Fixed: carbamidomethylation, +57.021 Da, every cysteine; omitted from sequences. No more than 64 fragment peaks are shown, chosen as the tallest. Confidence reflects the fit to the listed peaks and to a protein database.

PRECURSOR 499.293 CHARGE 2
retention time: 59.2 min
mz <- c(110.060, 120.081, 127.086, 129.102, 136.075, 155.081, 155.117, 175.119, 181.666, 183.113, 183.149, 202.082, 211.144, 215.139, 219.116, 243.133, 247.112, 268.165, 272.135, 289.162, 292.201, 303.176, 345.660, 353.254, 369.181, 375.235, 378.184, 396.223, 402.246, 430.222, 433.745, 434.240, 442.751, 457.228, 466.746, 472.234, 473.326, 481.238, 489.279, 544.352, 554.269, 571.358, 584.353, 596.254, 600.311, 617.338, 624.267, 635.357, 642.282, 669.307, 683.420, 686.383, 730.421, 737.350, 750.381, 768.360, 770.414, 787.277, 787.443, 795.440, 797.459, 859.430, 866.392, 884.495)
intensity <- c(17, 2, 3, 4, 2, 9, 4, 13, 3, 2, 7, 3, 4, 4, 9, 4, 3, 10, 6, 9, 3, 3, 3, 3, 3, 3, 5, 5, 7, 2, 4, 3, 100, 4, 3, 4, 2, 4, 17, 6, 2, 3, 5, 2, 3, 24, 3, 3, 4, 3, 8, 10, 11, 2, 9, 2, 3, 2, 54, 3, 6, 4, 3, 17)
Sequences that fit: {"LPGLQSVQR": "secure"}
Modified residues: none
Chemical formula: C43H76N14O13
Calculated monoisotopic mass: 996.5716 Da
Bonds covered: 8 of 8
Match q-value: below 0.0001
Taxon: Mycobacterium tuberculosis
Stretches of unproven order: none
Assigned peaks: 442.751 (y8^2), 787.443 (y7), 617.338 (y5), 884.495 (y8), 489.279 (y4), 175.119 (y1), 730.421 (y6), 268.165 (b3), 155.081 (internal PG), 183.149 (a2), 402.246 (y3), 396.223 (internal PGLQ), 211.144 (b2), 433.745 (y8-18^2), 434.240 (y8-17^2), 600.311 (y5-17), 770.414 (y7-17), 127.086 (internal PG-28), 303.176 (y2)

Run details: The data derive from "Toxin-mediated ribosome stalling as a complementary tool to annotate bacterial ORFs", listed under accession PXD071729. The biological source of the sample is Mycobacterium tuberculosis H37Rv. Digestion enzyme: trypsin. Data acquired on Orbitrap Eclipse.